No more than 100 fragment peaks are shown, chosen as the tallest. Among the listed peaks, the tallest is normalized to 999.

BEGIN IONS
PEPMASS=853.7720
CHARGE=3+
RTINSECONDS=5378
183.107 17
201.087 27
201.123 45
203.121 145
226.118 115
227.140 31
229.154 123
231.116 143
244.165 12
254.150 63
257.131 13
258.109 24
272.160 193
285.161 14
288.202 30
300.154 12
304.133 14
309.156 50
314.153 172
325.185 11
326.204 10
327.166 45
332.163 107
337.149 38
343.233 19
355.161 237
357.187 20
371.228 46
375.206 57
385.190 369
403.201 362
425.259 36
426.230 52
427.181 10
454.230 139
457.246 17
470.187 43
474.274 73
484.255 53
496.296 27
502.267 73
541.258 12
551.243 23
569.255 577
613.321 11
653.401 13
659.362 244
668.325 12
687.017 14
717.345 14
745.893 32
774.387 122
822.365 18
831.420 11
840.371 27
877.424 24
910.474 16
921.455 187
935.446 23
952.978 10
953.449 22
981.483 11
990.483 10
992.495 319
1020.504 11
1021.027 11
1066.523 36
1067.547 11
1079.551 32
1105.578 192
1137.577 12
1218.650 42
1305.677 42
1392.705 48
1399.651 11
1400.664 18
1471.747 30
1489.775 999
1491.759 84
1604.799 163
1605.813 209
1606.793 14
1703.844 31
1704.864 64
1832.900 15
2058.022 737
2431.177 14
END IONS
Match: MVTAVPGAEVDPSSLLAFDYAHLR
Match confidence: 0.99
PTMs: none
Chemical formula: C115H179N29O35S
Monoisotopic mass: 2558.2839 Da
Cleavages seen: 19 of 23
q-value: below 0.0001
From protein: HTH APSES-type domain-containing protein (SMACR_04680, A0A8S8ZTE3)
Protein positions: 41-64
Species: Sordaria macrospora
Precursor neutral mass: 2558.294 Da
Stretches of unproven order: M1-V2, P6-A8, L23-R24
Peak identities: {"internal-AE": 201.087, "internal-VT": 201.123, "a2": 203.121, "internal-PGA": 226.118, "b2": 231.116, "internal-VPG": 254.150, "internal-GAE": 258.109, "internal-VTA": 272.160, "y2": 288.202, "internal-AEV": 300.154, "b3-H2O": 314.153, "internal-AVPG": 325.185, "b3": 332.163, "internal-PGAE": 355.161, "internal-VTAV": 371.228, "a4": 375.206, "b4-H2O": 385.190, "b4": 403.201, "y3": 425.259, "internal-PGAEV": 454.230, "a5": 474.274, "b5-H2O": 484.255, "y4": 496.296, "b5": 502.267, "internal-PGAEVD": 569.255, "y5": 659.362, "y6": 774.387, "y7": 921.455, "y8": 992.495, "y19-H2O++": 1020.504, "y9": 1105.578, "y10": 1218.650, "y11": 1305.677, "y12": 1392.705, "y13-H2O": 1471.747, "y13": 1489.775, "y14": 1604.799, "y14 isotope": 1605.813, "y15": 1703.844, "y16": 1832.900, "y19": 2058.022}

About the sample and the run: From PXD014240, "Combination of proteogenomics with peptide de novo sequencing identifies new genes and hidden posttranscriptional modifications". The specimen is from Sordaria macrospora. The sample: strain: R19027 (wild type); genotype: wild type; genome: PRJNA391581; material: mycelium; time: 7 days; medium: BMM liquid medium; method: trypsin digestion, pH 8. Digestion enzyme: trypsin.